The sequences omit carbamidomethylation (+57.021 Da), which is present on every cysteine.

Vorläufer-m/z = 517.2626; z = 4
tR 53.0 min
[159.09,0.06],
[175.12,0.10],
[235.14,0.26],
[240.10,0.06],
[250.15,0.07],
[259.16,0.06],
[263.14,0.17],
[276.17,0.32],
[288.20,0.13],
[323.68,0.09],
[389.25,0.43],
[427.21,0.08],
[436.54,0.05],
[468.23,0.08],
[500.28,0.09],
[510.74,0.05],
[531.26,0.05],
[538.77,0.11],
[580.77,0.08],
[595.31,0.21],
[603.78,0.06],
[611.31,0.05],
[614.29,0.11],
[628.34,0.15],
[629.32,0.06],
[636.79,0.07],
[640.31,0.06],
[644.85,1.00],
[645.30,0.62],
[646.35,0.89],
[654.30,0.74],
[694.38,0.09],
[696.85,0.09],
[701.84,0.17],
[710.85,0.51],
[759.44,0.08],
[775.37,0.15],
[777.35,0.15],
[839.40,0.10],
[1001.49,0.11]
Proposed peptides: {"QREAEYKDWTIEQITR": 0.99}
Calculated monoisotopic mass: 2065.0229 Da; Precursor error: -0.8 ppm; Cleavages seen: 10 of 15; Observed mass: 2065.021 Da; Order taken from the database: Q1-E5, K7-D8
Matched peaks: 159.09 (imm W) | 175.12 (y1) | 250.15 (y4-H2O++) | 259.16 (y4++) | 276.17 (y2) | 323.68 (y5++) | 389.25 (y3) | 436.54 (b10+++) | 500.28 (y4-NH3) | 510.74 (b8++) | 531.26 (internal KDWT) | 603.78 (b9++) | 614.29 (b5) | 628.34 (y5-H2O) | 629.32 (y5-NH3) | 645.30 (b10-H2O++) | 646.35 (y5) | 654.30 (b10++) | 701.84 (b11-H2O++) | 710.85 (b11++) | 759.44 (y6) | 775.37 (b12++) | 777.35 (b6) | 839.40 (b13++)

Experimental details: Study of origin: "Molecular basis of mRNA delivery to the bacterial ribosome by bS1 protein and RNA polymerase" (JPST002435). The specimen is from Escherichia coli. Experimental condition: fraction: peptide SEC fraction 11. Protein digestion was performed with trypsin. The mass spectrometer was Orbitrap Fusion Lumos.